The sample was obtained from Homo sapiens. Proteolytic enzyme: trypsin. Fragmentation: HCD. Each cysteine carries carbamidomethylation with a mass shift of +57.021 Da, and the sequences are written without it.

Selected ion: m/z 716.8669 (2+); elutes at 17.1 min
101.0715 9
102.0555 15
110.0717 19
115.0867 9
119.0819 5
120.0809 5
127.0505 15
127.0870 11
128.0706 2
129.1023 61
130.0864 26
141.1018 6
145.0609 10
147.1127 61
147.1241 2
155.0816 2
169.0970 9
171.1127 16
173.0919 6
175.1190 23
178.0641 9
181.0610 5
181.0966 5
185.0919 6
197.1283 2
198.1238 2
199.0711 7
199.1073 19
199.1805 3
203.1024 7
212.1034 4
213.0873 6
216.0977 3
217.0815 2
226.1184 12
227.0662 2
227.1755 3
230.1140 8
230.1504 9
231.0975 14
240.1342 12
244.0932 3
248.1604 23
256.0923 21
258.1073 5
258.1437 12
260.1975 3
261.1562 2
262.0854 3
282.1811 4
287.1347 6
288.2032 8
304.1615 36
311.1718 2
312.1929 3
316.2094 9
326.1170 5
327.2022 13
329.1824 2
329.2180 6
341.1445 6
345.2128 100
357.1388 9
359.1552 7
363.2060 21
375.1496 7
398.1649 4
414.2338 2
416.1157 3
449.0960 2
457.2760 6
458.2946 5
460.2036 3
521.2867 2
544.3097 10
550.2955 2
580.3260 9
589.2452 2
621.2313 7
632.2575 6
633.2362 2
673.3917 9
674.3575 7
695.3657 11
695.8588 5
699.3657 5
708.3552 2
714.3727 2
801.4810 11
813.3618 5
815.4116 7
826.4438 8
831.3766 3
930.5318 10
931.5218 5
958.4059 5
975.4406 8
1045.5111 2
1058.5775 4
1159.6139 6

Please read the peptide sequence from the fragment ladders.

The neutral mass of the precursor (m/z 716.8669, 2+) is 1431.719 Da.

y series (read from the C-terminus; start 19.018, water plus a proton):
y1 147.1127: +128.0949 = K
y2 248.1604: +101.0477 = T
y3 345.2128: +97.0524 = P
y4 458.2946: +113.0818 = L/I
y6 673.3917: +215.0971 = possibly N + T, or Q + S (order not shown)
y7 801.4810: +128.0893 = K
y8 930.5318: +129.0508 = E
y9 1058.5775: +128.0457 = Q
y10 1159.6139: +101.0364 = T
Delta (MH+ - last y): 273.11 = possibly C(+57.02) + L/I, or S + W (order not shown)

b series (read from the N-terminus; start 1.007, a proton):
b ion 145.0609: +144.0536 = possibly G + S (order not shown)
b ion 375.1496: +230.0887 = possibly E + T (order not shown)
b ion 632.2575: +257.1079 = possibly A + W, or E + Q (order not shown)
b ion 975.4406: +343.1831 = residues not identified by this step

From b 145.0609, y 1159.6139 and the neutral mass: 129.06 = E

What the steps support is [gap 144.0536]ETQEK[gap 215.0971]LPTK; they leave the rest open. I and L are not distinguished.

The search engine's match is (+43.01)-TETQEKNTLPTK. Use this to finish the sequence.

- (+43.01)-T: calculated 144.053, observed 144.0536
- NT: calculated 215.091, observed 215.0971
Its calculated mass is 1431.721 Da, and the precursor gives 1431.719.

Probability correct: 99%
Interpreted peaks:
- imm Q, 101.0715
- imm E, 102.0555
- y(1)-H2O, 129.1023
- y(1)-NH3, 130.0864
- b(1), 145.0609
- y(1), 147.1127
- y(2)-H2O, 230.1504
- y(2), 248.1604
- b(2)-H2O, 256.0923
- int(NTL-H2O), 311.1718
- int(TLP), 312.1929
- y(3)-H2O, 327.2022
- int(NTL), 329.1824
- int(ETQ-H2O), 341.1445
- y(3), 345.2128
- b(3)-H2O, 357.1388
- int(ETQ), 359.1552
- b(3), 375.1496
- int(KNTL), 457.2760
- y(4), 458.2946
- y(9)-NH3++, 521.2867
- y(10)++, 580.3260
- b(5), 632.2575
- y(6), 673.3917
- prec-NH3++, 708.3552
- y(7), 801.4810
- y(8), 930.5318
- b(8)-NH3, 958.4059
- b(8), 975.4406
- y(9), 1058.5775
- y(10), 1159.6139